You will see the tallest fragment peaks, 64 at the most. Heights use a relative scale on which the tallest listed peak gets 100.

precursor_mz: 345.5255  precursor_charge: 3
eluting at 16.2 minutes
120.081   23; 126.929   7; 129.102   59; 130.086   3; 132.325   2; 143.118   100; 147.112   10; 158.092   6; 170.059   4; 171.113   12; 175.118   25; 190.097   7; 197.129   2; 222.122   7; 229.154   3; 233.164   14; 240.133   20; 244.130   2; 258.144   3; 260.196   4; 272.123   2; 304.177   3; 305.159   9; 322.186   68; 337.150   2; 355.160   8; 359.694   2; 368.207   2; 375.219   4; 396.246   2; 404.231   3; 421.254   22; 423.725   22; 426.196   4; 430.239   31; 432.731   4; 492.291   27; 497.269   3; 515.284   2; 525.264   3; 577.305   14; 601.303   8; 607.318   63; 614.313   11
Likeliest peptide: GIEKDAVFR, very strong
Calculated mass: 1033.5556 Da
Mass error: -0.9 ppm
Intensity explained: 68%
Stretches of unproven order: G1-I2
Peak annotations:
120.081 → imm. F
143.118 → a2
158.092 → y1-NH3
171.113 → b2
175.118 → y1
240.133 → internal-EK-H2O
244.130 → internal-KD
258.144 → internal-EK
304.177 → y2-H2O
305.159 → y2-NH3
322.186 → y2
359.694 → y6-NH3^2+
368.207 → y6^2+
404.231 → y3-NH3
421.254 → y3
423.725 → y7-H2O^2+
432.731 → y7^2+
492.291 → y4
525.264 → b5-H2O
607.318 → y5
614.313 → b6

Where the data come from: Protein cleavage by trypsin. Which fragmentation method? HCD.